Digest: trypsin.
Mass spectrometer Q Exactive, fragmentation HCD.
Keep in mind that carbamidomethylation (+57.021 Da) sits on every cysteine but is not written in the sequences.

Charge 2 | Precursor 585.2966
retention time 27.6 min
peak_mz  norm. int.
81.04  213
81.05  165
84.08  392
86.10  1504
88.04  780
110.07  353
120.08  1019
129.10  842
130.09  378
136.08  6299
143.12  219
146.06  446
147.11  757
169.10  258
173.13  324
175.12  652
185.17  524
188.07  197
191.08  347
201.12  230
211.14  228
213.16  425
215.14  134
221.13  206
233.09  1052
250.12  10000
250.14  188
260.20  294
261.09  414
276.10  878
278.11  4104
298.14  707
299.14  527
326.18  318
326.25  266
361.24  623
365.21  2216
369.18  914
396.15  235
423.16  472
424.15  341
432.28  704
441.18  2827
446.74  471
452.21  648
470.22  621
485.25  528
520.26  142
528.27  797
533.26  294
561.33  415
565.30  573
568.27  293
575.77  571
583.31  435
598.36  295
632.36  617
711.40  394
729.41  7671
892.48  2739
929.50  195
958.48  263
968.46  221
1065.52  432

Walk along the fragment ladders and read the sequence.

Since the precursor at m/z 585.2966 has charge 2+, its neutral mass is 1168.579 Da.

y ladder as read from the C-terminus, with water plus a proton (19.018) as the base:
y1 147.11: +128.09 = K
y2 260.20: +113.09 = L/I
y3 361.24: +101.04 = T
y4 432.28: +71.04 = A
y6 632.36: +200.08 = a mass that would fit A + E
y7 729.41: +97.05 = P
y8 892.48: +163.07 = Y
Step from the final y ion to the whole peptide (MH+): 277.11 = a mass that would fit N + Y

From a start of one proton (1.007), the b ions read from the N-terminal end:
b2 278.11: +277.10 = a mass that would fit N + Y
b3 441.18: +163.07 = Y

So far the sequence reads <gap 277.10>YP<gap 200.08>ATLK, with masses in place of the unread parts. Mass does not tell L from I, so L stands for either.

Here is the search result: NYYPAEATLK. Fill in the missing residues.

- NY: calculated 277.106, observed 277.10
- AE: calculated 200.080, observed 200.08
Peptide mass: 1168.576 Da (calculated).

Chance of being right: 99%
Interpreted peaks: 84.08 (imm(K-NH3)); 86.10 (imm(L/I)); 129.10 (y(1)-H2O+); 130.09 (y(1)-NH3+); 136.08 (imm(Y)); 147.11 (y(1)+); 169.10 (int. PA); 215.14 (int. TL); 250.12 (a(2)+); 260.20 (y(2)+); 261.09 (b(2)-NH3+); 278.11 (b(2)+); 298.14 (int. PAE); 361.24 (y(3)+); 365.21 (y(7)++); 369.18 (int. PAEA); 423.16 (b(3)-H2O+); 424.15 (b(3)-NH3+); 432.28 (y(4)+); 441.18 (b(3)+); 446.74 (y(8)++); 470.22 (int. PAEAT); 583.31 (int. PAEATL); 632.36 (y(6)+); 711.40 (y(7)-H2O+); 729.41 (y(7)+); 892.48 (y(8)+)